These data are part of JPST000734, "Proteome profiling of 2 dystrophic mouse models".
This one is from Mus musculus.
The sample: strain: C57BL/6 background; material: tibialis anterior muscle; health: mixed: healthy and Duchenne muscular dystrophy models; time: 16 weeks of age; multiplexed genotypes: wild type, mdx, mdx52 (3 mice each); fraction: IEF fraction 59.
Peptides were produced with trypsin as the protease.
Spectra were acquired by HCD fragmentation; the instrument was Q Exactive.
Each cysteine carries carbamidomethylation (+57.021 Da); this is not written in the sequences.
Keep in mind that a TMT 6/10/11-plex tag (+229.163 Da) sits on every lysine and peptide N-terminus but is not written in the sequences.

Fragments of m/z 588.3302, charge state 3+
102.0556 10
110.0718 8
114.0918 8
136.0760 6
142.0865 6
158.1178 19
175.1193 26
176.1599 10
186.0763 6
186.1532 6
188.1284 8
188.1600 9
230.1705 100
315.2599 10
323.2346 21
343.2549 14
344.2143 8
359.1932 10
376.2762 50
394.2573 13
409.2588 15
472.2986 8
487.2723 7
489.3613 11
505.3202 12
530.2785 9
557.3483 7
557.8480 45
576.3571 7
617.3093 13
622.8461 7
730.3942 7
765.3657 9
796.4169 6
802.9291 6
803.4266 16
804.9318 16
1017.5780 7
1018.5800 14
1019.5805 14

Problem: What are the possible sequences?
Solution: NGESLSEGDRLK, very high

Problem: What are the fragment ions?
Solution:
102.0556	E immonium
230.1705	cleaved tag
323.2346	y3++
344.2143	b1
376.2762	y1
409.2588	y5++
489.3613	y2
530.2785	b3
617.3093	b4
730.3942	b5

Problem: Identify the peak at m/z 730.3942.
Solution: The ion at m/z 730.3942 is b5, corresponding to the first 5 residues (NGESL), charge 1+.